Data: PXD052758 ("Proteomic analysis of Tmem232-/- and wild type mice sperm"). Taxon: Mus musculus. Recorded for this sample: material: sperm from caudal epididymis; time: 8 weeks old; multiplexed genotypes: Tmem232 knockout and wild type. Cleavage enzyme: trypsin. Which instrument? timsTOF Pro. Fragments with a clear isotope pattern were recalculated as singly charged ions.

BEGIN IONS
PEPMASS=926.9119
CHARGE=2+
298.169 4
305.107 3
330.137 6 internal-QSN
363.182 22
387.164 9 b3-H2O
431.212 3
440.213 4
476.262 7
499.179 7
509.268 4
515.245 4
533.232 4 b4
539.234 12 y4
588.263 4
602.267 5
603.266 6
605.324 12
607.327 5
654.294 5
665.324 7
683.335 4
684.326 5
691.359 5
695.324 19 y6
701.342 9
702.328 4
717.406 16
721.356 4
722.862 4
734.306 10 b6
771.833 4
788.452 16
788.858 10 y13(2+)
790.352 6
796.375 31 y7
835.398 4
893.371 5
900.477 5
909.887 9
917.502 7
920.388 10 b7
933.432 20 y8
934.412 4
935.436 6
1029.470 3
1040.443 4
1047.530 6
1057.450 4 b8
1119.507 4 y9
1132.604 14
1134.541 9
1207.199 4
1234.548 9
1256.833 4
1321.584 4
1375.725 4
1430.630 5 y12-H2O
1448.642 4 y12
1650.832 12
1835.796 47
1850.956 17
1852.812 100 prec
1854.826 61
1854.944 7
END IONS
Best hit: EFQQSNWHTVGC(cam)GFR (firm)
Elemental formula: C81H113N25O24S; Calculated monoisotopic mass: 1851.8111 Da; Precursor error: -1.0 ppm; Intensity explained: 37%; Cleavages seen: 8 of 14; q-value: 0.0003; Neutral mass: 1851.809 Da